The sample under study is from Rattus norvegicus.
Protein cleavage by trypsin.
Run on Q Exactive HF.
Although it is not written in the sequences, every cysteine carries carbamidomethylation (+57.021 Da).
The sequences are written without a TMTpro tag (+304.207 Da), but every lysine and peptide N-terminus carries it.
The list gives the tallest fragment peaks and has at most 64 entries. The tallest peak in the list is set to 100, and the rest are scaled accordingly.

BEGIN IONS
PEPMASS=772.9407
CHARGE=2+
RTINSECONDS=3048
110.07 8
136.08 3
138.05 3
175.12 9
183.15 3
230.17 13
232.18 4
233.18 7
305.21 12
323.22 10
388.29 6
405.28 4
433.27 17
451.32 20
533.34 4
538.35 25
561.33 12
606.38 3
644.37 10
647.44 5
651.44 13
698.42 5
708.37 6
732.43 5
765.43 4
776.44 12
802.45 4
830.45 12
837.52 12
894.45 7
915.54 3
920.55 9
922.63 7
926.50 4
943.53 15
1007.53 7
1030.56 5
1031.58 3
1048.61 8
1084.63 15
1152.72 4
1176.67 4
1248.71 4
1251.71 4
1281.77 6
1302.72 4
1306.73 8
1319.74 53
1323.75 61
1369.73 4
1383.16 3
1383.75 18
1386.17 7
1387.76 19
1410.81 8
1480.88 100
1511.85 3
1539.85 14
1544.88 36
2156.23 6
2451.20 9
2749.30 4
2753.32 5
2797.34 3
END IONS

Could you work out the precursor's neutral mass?
1543.867 Da, calculated as (m/z − 1.00728) × 2.

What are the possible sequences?
- QQM(+15.99)WISK (high)

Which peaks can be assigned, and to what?
451.32 = y1, 538.35 = y2, 651.44 = y3, 837.52 = y4, 433.27 = b1, 561.33 = b2, 708.37 = b3, 894.45 = b4, 1007.53 = b5, 920.55 = y5-CH4SO, 1048.61 = y6-CH4SO, 644.37 = b3-CH4SO, 830.45 = b4-CH4SO, 943.53 = b5-CH4SO, 1030.56 = b6-CH4SO, 405.28 = a1, 533.34 = a2, 1544.88 = p, 305.21 = cleaved tag

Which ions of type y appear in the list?
y1, y2, y3 and y4.

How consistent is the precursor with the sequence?
Since the calculated m/z is 772.9412, the error works out to -0.6 ppm.